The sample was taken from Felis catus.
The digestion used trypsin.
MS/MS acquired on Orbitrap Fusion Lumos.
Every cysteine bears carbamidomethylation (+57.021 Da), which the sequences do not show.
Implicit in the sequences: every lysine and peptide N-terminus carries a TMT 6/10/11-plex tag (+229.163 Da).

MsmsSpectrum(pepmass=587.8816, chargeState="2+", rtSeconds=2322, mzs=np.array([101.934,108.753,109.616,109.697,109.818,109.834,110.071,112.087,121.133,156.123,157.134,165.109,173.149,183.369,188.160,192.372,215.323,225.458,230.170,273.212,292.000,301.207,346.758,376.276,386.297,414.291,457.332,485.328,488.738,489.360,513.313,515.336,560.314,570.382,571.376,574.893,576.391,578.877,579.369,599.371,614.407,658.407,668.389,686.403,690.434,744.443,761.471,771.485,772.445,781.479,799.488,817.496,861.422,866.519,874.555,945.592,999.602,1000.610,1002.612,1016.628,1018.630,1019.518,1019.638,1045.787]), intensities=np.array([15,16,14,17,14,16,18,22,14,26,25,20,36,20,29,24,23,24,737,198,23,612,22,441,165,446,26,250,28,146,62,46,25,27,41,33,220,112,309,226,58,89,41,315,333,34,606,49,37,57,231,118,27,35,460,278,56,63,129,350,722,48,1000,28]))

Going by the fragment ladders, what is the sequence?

Precursor record: m/z 587.8816 | charge 2+ | neutral mass 1173.749 Da.

y series from the C-terminal end, starting value H2O + H+ (19.018):
y1 376.276: +357.258 = K(+229.16)
y2 489.360: +113.084 = L/I
y3 576.391: +87.031 = S
y4 690.434: +114.043 = N
y5 761.471: +71.037 = A
y6 874.555: +113.084 = L/I
The gap from the last y ion to the whole peptide (MH+) is 300.20, which corresponds to A with the terminal +229.16

The b ladder begins at 1.007 (a proton) and is read from the N-terminus:
b1 301.207: +300.200 = A with the terminal +229.16
b2 414.291: +113.084 = L/I
b3 485.328: +71.037 = A
b4 599.371: +114.043 = N
b5 686.403: +87.032 = S
b6 799.488: +113.085 = L/I
Gap from the last b ion to MH+ - H2O: 357.26 = K(+229.16)

It matches AIANSLK, which is 1173.749 Da by calculation. These steps cannot tell L from I.

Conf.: 99%
Matched peaks:
230.170 tag ion
273.212 a1
301.207 b1
376.276 y1
386.297 a2
414.291 b2
457.332 a3
485.328 b3
489.360 y2
571.376 a4
576.391 y3
578.877 precursor-H2O++
579.369 precursor-NH3++
599.371 b4
658.407 a5
668.389 b5-H2O
686.403 b5
690.434 y4
744.443 y5-NH3
761.471 y5
781.479 b6-H2O
799.488 b6
874.555 y6